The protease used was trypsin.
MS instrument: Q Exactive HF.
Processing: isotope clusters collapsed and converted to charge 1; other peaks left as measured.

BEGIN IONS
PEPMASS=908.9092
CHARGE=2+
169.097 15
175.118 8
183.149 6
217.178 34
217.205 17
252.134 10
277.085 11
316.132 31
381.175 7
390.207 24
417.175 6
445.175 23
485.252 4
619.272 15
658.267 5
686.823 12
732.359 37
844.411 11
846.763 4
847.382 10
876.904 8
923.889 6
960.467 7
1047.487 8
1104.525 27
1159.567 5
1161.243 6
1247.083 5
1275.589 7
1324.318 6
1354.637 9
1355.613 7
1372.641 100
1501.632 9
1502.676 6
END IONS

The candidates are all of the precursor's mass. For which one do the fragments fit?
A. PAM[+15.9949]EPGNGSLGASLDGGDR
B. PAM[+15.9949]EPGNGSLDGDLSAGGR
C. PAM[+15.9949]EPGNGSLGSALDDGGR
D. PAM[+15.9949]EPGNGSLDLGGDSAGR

D, i.e. PAM[+15.9949]EPGNGSLDLGGDSAGR.

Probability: 99%
Peak annotations: 169.097 = b2, 175.118 = y1, 252.134 = b3-CH4SO, 277.085 = int M[+15.9949]E, 316.132 = b3, 381.175 = b4-CH4SO, 390.207 = y4, 445.175 = b4, 619.272 = y7, 686.823 = y15++, 732.359 = y8, 847.382 = y9, 876.904 = parent-CH4SO++, 960.467 = y10, 1047.487 = y11, 1104.525 = y12, 1275.589 = y14, 1354.637 = y15-H2O, 1355.613 = y15-NH3, 1372.641 = y15